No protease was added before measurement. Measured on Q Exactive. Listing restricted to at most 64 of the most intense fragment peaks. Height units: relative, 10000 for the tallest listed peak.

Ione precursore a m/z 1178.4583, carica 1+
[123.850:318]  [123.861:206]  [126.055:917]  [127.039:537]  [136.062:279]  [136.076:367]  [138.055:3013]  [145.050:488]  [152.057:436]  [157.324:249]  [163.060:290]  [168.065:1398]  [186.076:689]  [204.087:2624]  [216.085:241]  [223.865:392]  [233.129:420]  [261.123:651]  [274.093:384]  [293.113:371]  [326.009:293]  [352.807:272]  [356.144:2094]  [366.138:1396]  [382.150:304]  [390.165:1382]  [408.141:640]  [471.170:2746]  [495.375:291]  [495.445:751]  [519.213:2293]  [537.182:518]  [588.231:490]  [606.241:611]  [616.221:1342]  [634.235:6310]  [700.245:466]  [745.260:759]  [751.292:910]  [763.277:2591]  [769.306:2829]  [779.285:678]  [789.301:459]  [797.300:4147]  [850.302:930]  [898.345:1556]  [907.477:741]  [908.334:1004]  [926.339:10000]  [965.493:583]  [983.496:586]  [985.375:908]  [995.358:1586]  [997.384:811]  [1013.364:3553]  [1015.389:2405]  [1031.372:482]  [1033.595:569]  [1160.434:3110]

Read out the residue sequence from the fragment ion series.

With m/z 1178.4583 and charge 1+, the precursor has a neutral mass of 1177.451 Da.

b ladder (N-terminus first), start = proton (1.007):
b2 261.123: +260.116 = a gap that may be L/I + M(+15.99), or P + Y (this step gives no order)
b3 390.165: +129.042 = E
b4 519.213: +129.048 = E
b5 634.235: +115.022 = D
b6 797.300: +163.065 = Y
b7 926.339: +129.039 = E
b8 1013.364: +87.025 = S
Gap between the last b ion and the whole peptide (MH+, less water): 147.08 = F

Partial sequence: (260.116 Da)EEDYESF.

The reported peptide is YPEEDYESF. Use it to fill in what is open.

- YP: calculated 260.116, observed 260.116
Whole peptide: calculated 1177.445 Da, measured 1177.451.

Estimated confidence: 0.99
Assignments: 926.34: b7, 634.24: b5, 797.30: b6, 1013.36: b8, 1160.43: p-H2O, 769.31: a6, 471.17: internal PEED, 763.28: internal PEEDYE, 1015.39: y8, 519.21: b4, 356.14: internal PEE, 995.36: b8-H2O, 898.35: a7, 390.17: b3, 616.22: b5-H2O, 908.33: b7-H2O, 985.38: a8, 997.38: y8-H2O, 779.29: b6-H2O, 261.12: b2, 408.14: internal EDY, 606.24: a5, 537.18: internal EEDY, 233.13: a2, 293.11: internal YE, 136.08: immonium Y